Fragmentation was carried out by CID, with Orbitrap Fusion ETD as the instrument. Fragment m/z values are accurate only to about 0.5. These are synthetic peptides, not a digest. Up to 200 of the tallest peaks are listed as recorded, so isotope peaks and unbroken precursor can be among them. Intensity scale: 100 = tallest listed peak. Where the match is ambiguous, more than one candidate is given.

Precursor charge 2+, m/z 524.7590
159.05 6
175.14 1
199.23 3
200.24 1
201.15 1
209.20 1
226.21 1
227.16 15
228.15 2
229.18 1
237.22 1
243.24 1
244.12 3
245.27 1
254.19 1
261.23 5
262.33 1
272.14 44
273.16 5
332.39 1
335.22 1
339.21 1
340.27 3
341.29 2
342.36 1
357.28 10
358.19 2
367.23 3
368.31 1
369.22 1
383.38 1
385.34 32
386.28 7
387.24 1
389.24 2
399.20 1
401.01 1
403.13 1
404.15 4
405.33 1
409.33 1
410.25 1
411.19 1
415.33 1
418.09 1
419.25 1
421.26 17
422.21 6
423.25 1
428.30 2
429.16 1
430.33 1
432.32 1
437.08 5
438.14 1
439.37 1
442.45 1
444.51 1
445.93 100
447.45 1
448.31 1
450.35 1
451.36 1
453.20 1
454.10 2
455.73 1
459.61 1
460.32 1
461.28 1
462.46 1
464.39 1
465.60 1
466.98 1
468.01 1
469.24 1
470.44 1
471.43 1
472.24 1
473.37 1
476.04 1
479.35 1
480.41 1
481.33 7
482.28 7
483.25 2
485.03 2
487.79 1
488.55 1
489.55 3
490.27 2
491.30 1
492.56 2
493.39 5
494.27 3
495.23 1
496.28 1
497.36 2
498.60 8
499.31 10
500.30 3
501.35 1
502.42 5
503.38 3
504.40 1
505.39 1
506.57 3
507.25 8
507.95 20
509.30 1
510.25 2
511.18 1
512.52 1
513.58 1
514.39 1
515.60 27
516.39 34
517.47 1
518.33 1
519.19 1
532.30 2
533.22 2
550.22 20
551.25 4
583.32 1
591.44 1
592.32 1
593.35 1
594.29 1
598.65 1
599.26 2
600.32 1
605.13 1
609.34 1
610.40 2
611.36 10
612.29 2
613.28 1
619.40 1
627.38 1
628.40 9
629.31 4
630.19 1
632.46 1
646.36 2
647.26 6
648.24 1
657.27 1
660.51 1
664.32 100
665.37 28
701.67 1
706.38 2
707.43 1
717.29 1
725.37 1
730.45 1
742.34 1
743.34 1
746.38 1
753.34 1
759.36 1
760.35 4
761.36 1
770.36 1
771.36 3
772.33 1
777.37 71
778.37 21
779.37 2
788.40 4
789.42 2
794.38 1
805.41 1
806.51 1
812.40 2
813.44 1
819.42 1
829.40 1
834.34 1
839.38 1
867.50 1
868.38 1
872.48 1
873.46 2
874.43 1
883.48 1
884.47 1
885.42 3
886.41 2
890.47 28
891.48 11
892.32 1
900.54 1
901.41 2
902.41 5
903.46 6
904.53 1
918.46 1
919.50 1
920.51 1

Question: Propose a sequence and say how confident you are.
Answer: SALLNEC[+57.0215]NK
Confidence: confident
Next best: none

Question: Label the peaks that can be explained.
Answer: 261.23 is y2; 421.26 is y3; 550.22 is y4; 664.32 is y5; 777.37 is y6; 890.47 is y7; 445.93 is y7 2+; 159.05 is b2; 272.14 is b3; 385.34 is b4; 499.31 is b5; 628.40 is b6; 788.40 is b7; 902.41 is b8; 404.15 is y3-NH3; 532.30 is y4-H2O; 533.22 is y4-NH3; 647.26 is y5-NH3; 367.23 is b4-H2O; 482.28 is b5-NH3; 610.40 is b6-H2O; 611.36 is b6-NH3; 771.36 is b7-NH3; 885.42 is b8-NH3; 357.28 is a4; 515.60 is p-H2O 2+; 368.31 is b4-H2O isotope; 386.28 is b4 isotope; 405.33 is y3-NH3 isotope; 422.21 is y3 isotope; 483.25 is b5-NH3 isotope; 500.30 is b5 isotope; 551.25 is y4 isotope; 612.29 is b6-NH3 isotope; 629.31 is b6 isotope; 648.24 is y5-NH3 isotope; 665.37 is y5 isotope; 772.33 is b7-NH3 isotope; 778.37 is y6 isotope; 789.42 is b7 isotope; 886.41 is b8-NH3 isotope; 891.48 is y7 isotope

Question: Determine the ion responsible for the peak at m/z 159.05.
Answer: The peak at m/z 159.05 is assigned to b2, which represents the first 2 residues (SA), charge 1+.

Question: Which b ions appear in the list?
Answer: b2, b3, b4, b5, b6, b7 and b8.

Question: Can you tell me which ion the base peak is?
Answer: Ion: y5. m/z: 664.32. Corresponds to the last 5 residues (NECNK), charge 1+.